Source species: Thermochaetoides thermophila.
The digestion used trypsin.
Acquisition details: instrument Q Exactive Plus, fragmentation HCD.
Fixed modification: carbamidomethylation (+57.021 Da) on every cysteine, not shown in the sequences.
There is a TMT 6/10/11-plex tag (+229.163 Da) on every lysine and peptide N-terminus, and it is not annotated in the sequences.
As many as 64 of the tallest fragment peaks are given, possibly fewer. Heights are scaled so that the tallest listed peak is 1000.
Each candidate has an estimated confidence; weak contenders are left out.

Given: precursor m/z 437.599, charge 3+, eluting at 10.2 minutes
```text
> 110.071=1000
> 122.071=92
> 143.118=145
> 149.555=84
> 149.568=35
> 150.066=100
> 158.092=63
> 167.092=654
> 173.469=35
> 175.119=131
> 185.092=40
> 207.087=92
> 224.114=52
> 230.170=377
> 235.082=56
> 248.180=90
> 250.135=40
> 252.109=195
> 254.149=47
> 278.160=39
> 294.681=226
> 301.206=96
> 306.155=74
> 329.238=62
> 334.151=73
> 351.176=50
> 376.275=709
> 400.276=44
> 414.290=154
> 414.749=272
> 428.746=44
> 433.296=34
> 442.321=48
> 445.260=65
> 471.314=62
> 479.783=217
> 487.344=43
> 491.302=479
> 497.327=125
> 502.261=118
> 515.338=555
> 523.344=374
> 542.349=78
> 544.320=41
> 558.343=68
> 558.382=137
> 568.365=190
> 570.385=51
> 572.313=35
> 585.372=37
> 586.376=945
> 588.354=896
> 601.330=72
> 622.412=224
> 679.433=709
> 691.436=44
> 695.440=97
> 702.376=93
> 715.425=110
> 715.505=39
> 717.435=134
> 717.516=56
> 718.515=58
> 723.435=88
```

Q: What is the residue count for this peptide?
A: A total of 8 residues.

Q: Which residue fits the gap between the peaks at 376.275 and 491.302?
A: A residue mass of 115.027, that of aspartate (D), matches the observed gap of 115.027.

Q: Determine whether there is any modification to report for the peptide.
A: The answer is no.

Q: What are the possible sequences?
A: ALTAHPDK, probability 0.99

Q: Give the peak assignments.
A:
376.275	y1 +K
491.302	y2 +D
588.354	y3 +P
294.681	y3++
301.206	b1 +A
414.290	b2 +L
515.338	b3 +T
586.376	b4 +A
723.435	b5 +H
497.327	b3-H2O
568.365	b4-H2O
487.344	a3
558.382	a4
695.440	a5
306.155	internal-AHP
110.071	imm H
230.170	intact tag

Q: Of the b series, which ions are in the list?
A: b1, b2, b3, b4 and b5.

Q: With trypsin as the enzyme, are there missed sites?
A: Missed sites: 0.